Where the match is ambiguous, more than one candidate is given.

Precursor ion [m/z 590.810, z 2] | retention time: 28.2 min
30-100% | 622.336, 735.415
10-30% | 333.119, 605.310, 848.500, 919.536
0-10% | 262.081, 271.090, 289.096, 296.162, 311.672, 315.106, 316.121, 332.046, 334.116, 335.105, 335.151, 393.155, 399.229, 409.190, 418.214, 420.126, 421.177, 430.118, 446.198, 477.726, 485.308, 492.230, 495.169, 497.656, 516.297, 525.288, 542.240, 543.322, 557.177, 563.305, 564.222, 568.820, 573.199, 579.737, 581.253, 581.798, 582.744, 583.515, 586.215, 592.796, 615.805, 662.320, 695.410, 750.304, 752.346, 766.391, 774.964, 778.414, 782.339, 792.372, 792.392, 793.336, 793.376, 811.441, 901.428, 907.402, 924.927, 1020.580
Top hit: C(+57.02)TALLPVNHR 99%
Intensity explained: 60%
Cleavages seen: 6 of 9
Neutral mass: 1179.605 Da
Specificity: one end was not made by the enzyme
Fragment assignments: 262.081 is b2, 311.672 is y5++, 315.106 is b3-H2O, 333.119 is b3, 409.190 is y3-NH3, 446.198 is b4, 525.288 is y4, 581.798 is prec-H2O++, 605.310 is y5-NH3, 622.336 is y5, 735.415 is y6, 848.500 is y7, 919.536 is y8, 1020.580 is y9

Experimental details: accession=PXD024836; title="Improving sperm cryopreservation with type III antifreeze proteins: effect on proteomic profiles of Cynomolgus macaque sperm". Sample details: organism: Macaca fascicularis; material: sperm. Proteins were proteolysed with trypsin. Acquired on timsTOF Pro.